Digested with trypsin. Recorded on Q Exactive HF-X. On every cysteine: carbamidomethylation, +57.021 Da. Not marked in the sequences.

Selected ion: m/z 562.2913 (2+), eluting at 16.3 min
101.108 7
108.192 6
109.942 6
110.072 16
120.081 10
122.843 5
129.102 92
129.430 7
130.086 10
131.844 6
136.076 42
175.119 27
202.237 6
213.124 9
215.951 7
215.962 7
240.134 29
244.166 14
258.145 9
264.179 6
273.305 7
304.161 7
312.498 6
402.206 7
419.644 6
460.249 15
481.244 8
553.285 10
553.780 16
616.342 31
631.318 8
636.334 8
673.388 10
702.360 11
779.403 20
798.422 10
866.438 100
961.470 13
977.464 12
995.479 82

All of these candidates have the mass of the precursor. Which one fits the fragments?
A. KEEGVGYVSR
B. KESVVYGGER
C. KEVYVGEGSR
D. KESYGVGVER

Choice D (KESYGVGVER). Matching the b and y ions to the spectrum gives 4 for A, 6 for B, 4 for C and 8 for D.

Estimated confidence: 99%
Peak labels:
101.11: a1+
136.08: Y immonium
175.12: y1+
240.13: b2-H2O+
258.15: b2+
304.16: y2+
460.25: y4+
553.29: p-H2O++
553.78: p-NH3++
616.34: y6+
779.40: y7+
866.44: y8+
977.46: y9-H2O+
995.48: y9+